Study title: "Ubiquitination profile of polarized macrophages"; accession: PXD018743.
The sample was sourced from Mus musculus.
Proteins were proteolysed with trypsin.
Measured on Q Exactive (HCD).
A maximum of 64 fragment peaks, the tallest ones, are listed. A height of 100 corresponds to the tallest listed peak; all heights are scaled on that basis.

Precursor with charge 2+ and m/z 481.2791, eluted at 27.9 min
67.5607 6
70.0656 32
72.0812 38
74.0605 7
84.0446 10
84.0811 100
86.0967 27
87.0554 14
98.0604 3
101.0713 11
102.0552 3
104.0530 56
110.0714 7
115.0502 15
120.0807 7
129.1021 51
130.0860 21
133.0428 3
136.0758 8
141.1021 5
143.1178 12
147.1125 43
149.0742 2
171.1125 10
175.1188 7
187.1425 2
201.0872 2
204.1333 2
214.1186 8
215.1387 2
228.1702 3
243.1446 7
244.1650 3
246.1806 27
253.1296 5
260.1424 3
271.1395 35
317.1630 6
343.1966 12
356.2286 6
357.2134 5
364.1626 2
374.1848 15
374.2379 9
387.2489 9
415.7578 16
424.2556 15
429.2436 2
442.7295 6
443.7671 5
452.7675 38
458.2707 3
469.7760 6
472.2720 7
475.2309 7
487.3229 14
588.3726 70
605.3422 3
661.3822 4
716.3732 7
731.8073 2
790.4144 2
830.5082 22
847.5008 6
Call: MK(gg)TLQVK [secure, 99%]
Chemical formula: C41H76N12O12S
Error: +1.0 ppm
Explained intensity: 66%
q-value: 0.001
Neutral mass: 960.544 Da
Order taken from the database: none
Peak assignments:
72.0812  immonium V
74.0605  immonium T
84.0446  immonium Q-17
84.0811  immonium K-17
86.0967  immonium L/I
101.0713  immonium Q
104.0530  immonium M
129.1021  y1-18
130.0860  y1-17
147.1125  y1
187.1425  int. TL-28
215.1387  int. TL
228.1702  y2-18
244.1650  y4^2+
246.1806  y2
343.1966  int. TLQ
356.2286  y3-18
357.2134  y3-17
374.1848  b2
374.2379  y3
415.7578  y6^2+
472.2720  precursor-18^2+
475.2309  b3
487.3229  y4
588.3726  y5
716.3732  b5
830.5082  y6